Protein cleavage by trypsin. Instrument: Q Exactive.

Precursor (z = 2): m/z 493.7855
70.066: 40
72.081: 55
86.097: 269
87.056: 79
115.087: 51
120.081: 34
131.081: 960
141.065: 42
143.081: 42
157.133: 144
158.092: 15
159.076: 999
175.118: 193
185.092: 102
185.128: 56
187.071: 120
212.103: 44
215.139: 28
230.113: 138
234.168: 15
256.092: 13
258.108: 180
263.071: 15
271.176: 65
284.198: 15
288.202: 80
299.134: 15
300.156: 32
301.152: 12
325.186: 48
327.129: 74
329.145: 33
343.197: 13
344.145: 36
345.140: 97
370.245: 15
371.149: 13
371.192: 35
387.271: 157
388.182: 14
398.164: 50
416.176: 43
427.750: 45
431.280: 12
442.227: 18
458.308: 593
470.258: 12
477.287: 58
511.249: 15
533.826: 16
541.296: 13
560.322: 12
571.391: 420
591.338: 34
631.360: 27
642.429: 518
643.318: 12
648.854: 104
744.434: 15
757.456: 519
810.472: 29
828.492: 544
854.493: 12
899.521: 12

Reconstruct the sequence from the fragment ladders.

Charge 2+ and m/z 493.7855 put the neutral mass of the precursor at 985.556 Da.

y series, reading in from the C-terminus, initial value water plus a proton (19.018):
y1 175.118: +156.100 = R
y2 288.202: +113.084 = L/I
y3 387.271: +99.069 = V
y4 458.308: +71.037 = A
y5 571.391: +113.083 = L/I
y6 642.429: +71.038 = A
y7 757.456: +115.027 = D
y8 828.492: +71.036 = A
y9 899.521: +71.029 = A
What remains between the final y ion and the whole peptide (MH+)? 87.04 = S

b ions read from the N-terminal end; the starting point is a proton (1.007):
b2 159.076: +158.069 = perhaps A + S, or G + T (order unknown)
b3 230.113: +71.037 = A
b4 345.140: +115.027 = D
b5 416.176: +71.036 = A

The matching peptide is SAADALAVLR; 985.556 Da is its calculated mass. Telling L from I takes more than these masses.

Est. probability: 99%
Ion assignments:
  72.081 imm. V
  86.097 imm. L/I
  115.087 int AA-CO
  131.081 a2
  141.065 b2-H2O
  143.081 int AA
  157.133 int AL-CO
  158.092 y1-NH3
  159.076 b2
  175.118 y1
  185.128 int AL
  187.071 int AD
  212.103 b3-H2O
  230.113 b3
  258.108 int AAD
  271.176 y2-NH3
  284.198 int LAV
  288.202 y2
  300.156 int DAL
  327.129 b4-H2O
  329.145 int AADA
  345.140 b4
  370.245 y3-NH3
  371.192 int ADAL
  387.271 y3
  388.182 a5
  398.164 b5-H2O
  416.176 b5
  458.308 y4
  511.249 b6-H2O
  571.391 y5
  642.429 y6
  757.456 y7
  828.492 y8
  899.521 y9